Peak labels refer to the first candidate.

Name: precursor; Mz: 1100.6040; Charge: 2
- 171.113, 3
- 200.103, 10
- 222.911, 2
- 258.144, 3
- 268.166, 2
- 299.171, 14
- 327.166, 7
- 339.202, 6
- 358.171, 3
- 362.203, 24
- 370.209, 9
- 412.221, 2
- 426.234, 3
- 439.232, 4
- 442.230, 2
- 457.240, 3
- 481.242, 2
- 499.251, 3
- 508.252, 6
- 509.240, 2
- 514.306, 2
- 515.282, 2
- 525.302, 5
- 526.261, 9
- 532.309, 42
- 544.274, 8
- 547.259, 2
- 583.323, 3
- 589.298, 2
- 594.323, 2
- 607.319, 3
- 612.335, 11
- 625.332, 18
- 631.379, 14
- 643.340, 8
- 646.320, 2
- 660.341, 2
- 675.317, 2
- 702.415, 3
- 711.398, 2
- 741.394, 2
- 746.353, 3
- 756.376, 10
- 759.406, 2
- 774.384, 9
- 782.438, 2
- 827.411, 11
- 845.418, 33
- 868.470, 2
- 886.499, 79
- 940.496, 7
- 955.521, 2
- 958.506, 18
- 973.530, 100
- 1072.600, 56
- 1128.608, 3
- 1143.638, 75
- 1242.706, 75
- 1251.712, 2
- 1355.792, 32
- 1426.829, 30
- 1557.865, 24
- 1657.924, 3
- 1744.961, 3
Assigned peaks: 362.203 is y3 +SQK; 532.309 is y5 +GI; 631.379 is y6 +V; 702.415 is y7 +A; 886.499 is y9 +PS; 973.530 is y10 +S; 1072.600 is y11 +V; 1143.638 is y12 +A; 1242.706 is y13 +V; 1355.792 is y14 +I; 1426.829 is y15 +A; 1557.865 is y16 +M; 171.113 is b2 +VA; 299.171 is b3 +Q; 370.209 is b4 +A; 457.240 is b5 +S; 544.274 is b6 +S; 643.340 is b7 +V; 774.384 is b8 +M; 845.418 is b9 +A; 958.506 is b10 +I; 1128.608 is b12 +VA; 258.144 is y2-NH3; 515.282 is y5-NH3; 955.521 is y10-H2O; 439.232 is b5-H2O; 526.261 is b6-H2O; 625.332 is b7-H2O; 756.376 is b8-H2O; 827.411 is b9-H2O; 940.496 is b10-H2O; 200.103 is int AQ; 358.171 is int AQAS; 412.221 is int PSAVG; 525.302 is int PSAVGI
Likeliest peptide: VAQASSVMAIVAVSPSAVGISQK
Match confidence: 0.99
Alternatives: n/a
Precursor error: +0.1 ppm | Explained intensity: 89% | Bond coverage: 17 of 22 | Protein match: 50S ribosomal protein L3 (rpl3p, A0A060HGI5) | Species: Nitrososphaera viennensis

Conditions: Sample organism: Nitrososphaera viennensis EN76. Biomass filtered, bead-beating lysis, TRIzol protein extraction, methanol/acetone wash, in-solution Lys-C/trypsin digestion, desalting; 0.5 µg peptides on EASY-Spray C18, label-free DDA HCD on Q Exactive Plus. The sample: strain: EN76; material: cells; treatment: copper limitation (TETA chelator); time: 13 days; extract: TRIzol protein extract. Proteolysis was carried out with trypsin. Data were collected on Q Exactive Plus. Multiply charged fragments may be listed at their singly charged m/z, since the data were charge-deconvoluted.